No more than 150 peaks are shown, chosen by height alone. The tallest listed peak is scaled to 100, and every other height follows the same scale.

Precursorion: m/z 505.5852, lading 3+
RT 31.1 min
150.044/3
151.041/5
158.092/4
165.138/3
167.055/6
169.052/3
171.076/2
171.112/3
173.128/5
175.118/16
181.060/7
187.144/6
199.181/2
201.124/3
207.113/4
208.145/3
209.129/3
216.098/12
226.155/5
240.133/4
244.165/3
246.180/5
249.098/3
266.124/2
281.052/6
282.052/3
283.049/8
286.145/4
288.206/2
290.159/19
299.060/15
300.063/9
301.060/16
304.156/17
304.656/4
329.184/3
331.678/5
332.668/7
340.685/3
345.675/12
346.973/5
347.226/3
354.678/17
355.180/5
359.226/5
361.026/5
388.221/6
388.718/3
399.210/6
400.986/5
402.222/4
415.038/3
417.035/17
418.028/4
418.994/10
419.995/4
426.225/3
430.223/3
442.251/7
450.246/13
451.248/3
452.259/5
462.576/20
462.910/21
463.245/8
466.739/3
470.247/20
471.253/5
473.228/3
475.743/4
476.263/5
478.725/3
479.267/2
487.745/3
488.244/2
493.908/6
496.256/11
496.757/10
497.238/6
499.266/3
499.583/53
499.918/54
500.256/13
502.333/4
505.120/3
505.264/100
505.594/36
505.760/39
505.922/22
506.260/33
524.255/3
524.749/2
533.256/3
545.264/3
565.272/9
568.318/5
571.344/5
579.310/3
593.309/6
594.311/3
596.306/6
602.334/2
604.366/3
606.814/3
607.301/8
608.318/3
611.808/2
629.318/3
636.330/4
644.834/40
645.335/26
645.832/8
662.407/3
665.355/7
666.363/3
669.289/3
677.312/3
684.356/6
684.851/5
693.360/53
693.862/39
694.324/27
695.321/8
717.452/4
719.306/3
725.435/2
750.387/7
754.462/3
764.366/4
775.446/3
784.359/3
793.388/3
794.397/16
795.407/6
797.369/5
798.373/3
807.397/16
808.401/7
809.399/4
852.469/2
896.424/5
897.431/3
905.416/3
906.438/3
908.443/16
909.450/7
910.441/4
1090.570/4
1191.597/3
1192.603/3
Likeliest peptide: RNQAHTLEDFQR
Assignment confidence: 99%
Mods: none | Formula: C63H99N23O21 | Monoisotopic mass: 1513.7386 Da | Bond coverage: 7 of 11 | Precursor neutral mass: 1513.734 Da
Peaks accounted for:
175.118: y1
450.246: y3
565.272: y4
807.397: y6
908.443: y7
399.210: b3
470.247: b4
607.301: b5
304.156: b5++
354.678: b6++
475.743: b8++
533.256: b9++
158.092: y1-NH3
345.675: b6-H2O++
466.739: b8-H2O++
524.255: b9-H2O++
442.251: a4
579.310: a5
499.583: precursor-H2O+++
304.656: b5++ isotope
355.180: b6++ isotope
451.248: y3 isotope
471.253: b4 isotope
499.918: precursor-H2O+++ isotope
500.256: precursor-H2O+++ 2nd isotope
808.401: y6 isotope
809.399: y6 2nd isotope
909.450: y7 isotope
Likely interfering peptide: KPPTDEELKETVK (3+), giving b2 226.155, y2 246.180, y3 347.226, y5 604.366, y6 717.452, b7 797.369

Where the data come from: Sample origin: Cricetulus griseus. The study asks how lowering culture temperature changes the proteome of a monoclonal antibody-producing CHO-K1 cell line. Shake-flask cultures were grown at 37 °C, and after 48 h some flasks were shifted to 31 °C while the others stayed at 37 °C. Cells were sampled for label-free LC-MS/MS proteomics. Sample details: strain: CHO-K1 (monoclonal antibody producing); material: cells; medium: SFM-II; treatment: temperature shift to 31 °C. Digestion protease: trypsin. The instrument in this experiment was Orbitrap Eclipse; ions were fragmented by HCD.